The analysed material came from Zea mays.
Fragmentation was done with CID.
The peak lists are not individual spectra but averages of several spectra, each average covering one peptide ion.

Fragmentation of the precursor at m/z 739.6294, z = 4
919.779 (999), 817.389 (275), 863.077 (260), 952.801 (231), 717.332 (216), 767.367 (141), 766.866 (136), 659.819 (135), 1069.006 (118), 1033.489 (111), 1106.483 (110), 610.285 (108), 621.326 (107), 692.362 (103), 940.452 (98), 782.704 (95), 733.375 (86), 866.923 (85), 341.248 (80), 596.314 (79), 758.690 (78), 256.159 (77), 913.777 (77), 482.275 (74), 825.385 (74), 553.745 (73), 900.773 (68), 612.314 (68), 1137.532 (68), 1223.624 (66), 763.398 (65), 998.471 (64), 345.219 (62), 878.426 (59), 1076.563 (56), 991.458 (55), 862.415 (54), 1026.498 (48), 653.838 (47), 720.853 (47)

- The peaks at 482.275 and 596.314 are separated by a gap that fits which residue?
  Measured gap 114.039 versus residue mass 114.043: a match to asparagine (N).

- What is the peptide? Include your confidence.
  VVGILEAHAADFVTVDVLDEEHNHGLR
Conf.: high, 99%
Other candidates: none

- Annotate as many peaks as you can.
  345.219 y3
482.275 y4
596.314 y5
733.375 y6
862.415 y7
991.458 y8
1106.483 y9
553.745 y9++
610.285 y10++
659.819 y11++
717.332 y12++
766.866 y13++
817.389 y14++
866.923 y15++
940.452 y16++
1033.489 y18++
1069.006 y19++
1137.532 y20++
758.690 y20+++
863.077 y23+++
900.773 y24+++
919.779 y25+++
952.801 y26+++
256.159 b3
1076.563 b11
1223.624 b12
612.314 b12++
767.367 y13++ isotope

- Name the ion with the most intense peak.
  The peak at m/z 919.779 is the ion y25+++, which here means the last 25 residues (GILEAHAADFVTVDVLDEEHNHGLR), charge 3+.

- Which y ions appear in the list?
  y3, y4, y5, y6, y7, y8, y9, y10, y11, y12, y13, y14, y15, y16, y18, y19, y20, y23, y24, y25 and y26.

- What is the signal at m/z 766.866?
  mz=766.866; ion=y13++; description=the last 13 residues (VDVLDEEHNHGLR), charge 2+

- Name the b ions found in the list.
  b3, b11 and b12.